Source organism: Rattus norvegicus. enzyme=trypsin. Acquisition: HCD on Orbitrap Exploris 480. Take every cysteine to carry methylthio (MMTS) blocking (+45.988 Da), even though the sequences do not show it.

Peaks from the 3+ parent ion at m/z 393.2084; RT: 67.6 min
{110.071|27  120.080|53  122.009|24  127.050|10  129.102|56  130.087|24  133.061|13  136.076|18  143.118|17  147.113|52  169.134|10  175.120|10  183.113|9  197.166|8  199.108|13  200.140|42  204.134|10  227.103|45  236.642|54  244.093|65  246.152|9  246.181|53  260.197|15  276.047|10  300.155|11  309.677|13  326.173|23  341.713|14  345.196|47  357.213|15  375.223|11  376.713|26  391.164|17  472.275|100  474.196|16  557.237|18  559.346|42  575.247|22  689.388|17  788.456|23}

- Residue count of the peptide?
  Its length is 10 residues.

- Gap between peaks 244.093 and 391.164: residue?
  Measured gap 147.071 versus residue mass 147.068: a match to phenylalanine (F).

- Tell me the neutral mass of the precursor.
  1176.603 Da, from (m/z − 1.00728) × 3.

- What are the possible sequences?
  DQFTTLPEVK - 0.99

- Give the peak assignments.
  120.080  Imm-F
129.102  y1-18
130.087  y1-17
147.113  y1
199.108  internal-PE-28
227.103  internal-PE
236.642  y4(2+)
244.093  b2
246.181  y2
326.173  internal-PEV
357.213  y3-18
375.223  y3
391.164  b3
472.275  y4
474.196  b4-18
575.247  b5-18

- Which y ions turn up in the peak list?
  y1, y2, y3 and y4.